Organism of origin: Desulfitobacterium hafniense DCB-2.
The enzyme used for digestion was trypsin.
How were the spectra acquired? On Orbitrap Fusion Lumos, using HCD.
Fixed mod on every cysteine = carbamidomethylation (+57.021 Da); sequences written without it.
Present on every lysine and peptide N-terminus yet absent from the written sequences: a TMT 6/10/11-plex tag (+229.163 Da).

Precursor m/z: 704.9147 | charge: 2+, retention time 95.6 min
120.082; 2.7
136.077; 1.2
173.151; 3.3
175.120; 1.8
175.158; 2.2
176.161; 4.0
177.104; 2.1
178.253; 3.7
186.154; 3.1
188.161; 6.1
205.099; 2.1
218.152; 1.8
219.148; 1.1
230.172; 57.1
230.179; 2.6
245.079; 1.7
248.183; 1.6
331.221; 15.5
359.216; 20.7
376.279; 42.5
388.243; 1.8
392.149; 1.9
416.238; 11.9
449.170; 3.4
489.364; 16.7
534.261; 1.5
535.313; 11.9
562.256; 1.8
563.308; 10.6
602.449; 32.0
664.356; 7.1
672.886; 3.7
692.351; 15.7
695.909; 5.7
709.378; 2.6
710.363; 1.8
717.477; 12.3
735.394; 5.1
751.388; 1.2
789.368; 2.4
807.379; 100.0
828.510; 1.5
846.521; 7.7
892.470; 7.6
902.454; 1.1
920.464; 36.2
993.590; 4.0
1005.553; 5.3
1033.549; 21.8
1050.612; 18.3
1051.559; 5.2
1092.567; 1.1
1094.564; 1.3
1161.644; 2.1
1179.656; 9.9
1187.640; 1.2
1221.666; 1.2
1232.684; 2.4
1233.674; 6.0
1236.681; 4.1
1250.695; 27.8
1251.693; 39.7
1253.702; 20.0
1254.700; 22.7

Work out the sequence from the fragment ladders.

The 2+ precursor at m/z 704.9147 corresponds to a neutral mass of 1407.815 Da.

y series (read from the C-terminus; start 19.018, water plus a proton):
y1 376.279: +357.261 = K(+229.16)
y2 489.364: +113.085 = L/I
y3 602.449: +113.085 = L/I
y4 717.477: +115.028 = D
y5 846.521: +129.044 = E
y6 993.590: +147.069 = F
y7 1050.612: +57.022 = G
Intact peptide (MH+) less the final y ion: 358.21 = E with the terminal +229.16

For the b series, read from the N-terminus and start from a proton (1.007):
b1 359.216: +358.209 = E with the terminal +229.16
b2 416.238: +57.022 = G
b3 563.308: +147.070 = F
b4 692.351: +129.043 = E
b5 807.379: +115.028 = D
b6 920.464: +113.085 = L/I
b7 1033.549: +113.085 = L/I
Taking water and the last b ion from MH+ leaves 357.26 = K(+229.16)

The match is EGFEDLIK (calculated mass 1407.802 Da). The ladders do not distinguish L from I.

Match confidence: near certain
Fragment assignments: [(120.082, "imm(F)"), (177.104, "int(GF-CO)"), (205.099, "int(GF)"), (230.172, "whole tag"), (245.079, "int(ED)"), (331.221, "a1"), (359.216, "b1"), (376.279, "y1"), (388.243, "a2"), (392.149, "int(FED)"), (416.238, "b2"), (449.170, "int(GFED)"), (489.364, "y2"), (535.313, "a3"), (563.308, "b3"), (602.449, "y3"), (664.356, "a4"), (692.351, "b4"), (695.909, "prec-H2O++"), (717.477, "y4"), (789.368, "b5-H2O"), (807.379, "b5"), (828.510, "y5-H2O"), (846.521, "y5"), (892.470, "a6"), (902.454, "b6-H2O"), (920.464, "b6"), (993.590, "y6"), (1005.553, "a7"), (1033.549, "b7"), (1050.612, "y7")]